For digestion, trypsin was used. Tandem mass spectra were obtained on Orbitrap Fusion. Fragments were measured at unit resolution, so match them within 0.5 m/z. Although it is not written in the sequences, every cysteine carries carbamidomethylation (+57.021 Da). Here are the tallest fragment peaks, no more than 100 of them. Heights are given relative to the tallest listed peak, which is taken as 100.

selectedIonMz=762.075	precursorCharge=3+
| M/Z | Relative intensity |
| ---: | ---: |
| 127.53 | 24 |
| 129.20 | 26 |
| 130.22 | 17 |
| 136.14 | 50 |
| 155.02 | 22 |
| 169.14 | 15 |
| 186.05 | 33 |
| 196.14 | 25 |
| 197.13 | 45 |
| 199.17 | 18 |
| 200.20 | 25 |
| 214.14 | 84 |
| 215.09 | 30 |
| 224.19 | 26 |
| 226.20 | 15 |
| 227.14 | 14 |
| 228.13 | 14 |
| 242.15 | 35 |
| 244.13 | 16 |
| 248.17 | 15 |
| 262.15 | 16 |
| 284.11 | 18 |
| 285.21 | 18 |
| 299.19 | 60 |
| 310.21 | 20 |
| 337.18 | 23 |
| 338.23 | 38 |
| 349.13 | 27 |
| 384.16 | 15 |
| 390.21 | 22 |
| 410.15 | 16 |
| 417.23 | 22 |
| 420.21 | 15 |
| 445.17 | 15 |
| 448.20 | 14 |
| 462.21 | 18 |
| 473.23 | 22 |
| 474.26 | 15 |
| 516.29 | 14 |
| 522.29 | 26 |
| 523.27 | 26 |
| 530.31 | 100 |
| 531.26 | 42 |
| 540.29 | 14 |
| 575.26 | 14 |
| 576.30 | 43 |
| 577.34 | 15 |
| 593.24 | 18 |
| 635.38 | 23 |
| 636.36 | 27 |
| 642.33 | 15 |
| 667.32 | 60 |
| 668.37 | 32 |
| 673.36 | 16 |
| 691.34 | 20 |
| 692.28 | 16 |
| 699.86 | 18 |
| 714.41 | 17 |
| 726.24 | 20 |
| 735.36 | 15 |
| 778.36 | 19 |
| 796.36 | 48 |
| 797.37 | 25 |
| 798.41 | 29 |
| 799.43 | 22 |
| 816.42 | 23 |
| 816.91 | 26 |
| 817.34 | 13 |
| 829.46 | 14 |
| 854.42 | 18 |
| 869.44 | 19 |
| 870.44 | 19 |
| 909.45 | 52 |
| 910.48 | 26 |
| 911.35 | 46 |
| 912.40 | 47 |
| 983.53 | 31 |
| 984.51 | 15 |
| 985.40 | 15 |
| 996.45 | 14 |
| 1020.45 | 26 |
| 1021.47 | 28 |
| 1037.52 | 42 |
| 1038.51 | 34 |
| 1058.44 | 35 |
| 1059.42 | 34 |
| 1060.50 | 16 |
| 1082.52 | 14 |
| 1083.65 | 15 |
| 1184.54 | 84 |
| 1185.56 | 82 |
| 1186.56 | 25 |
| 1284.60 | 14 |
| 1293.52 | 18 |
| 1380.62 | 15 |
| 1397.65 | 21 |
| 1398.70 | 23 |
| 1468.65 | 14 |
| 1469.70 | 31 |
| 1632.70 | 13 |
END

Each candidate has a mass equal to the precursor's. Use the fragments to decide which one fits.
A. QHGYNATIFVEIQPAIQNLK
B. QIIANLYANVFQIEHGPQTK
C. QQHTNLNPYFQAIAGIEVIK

B fits best. Looking at matched b and y ions, we get 5 for A, 17 for B and 4 for C.

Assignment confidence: confident, 99%
Ion assignments: 136.14 immonium Y, 214.14 a2+, 224.19 b2-H2O+, 242.15 b2+, 248.17 y2+, 337.18 b3-H2O+, 338.23 b3-NH3+, 473.23 y4+, 522.29 b5-H2O+, 523.27 b5-NH3+, 530.31 y5+, 531.26 y5+ isotope, 540.29 b5+, 593.24 y10++, 635.38 b6-H2O+, 636.36 b6-NH3+, 642.33 y11++, 667.32 y6+, 668.37 y6+ isotope, 699.86 y12++, 735.36 y13++, 778.36 y7-H2O+, 796.36 y7+, 797.37 y7+ isotope, 798.41 b7-H2O+, 816.42 b7+ or y14++, 909.45 y8+, 910.48 y8+ isotope, 983.53 b9-H2O+, 1020.45 y9-NH3+, 1037.52 y9+, 1038.51 y9+ isotope, 1184.54 y10+, 1380.62 y12-NH3+, 1397.65 y12+, 1398.70 y12+ isotope, 1468.65 y13+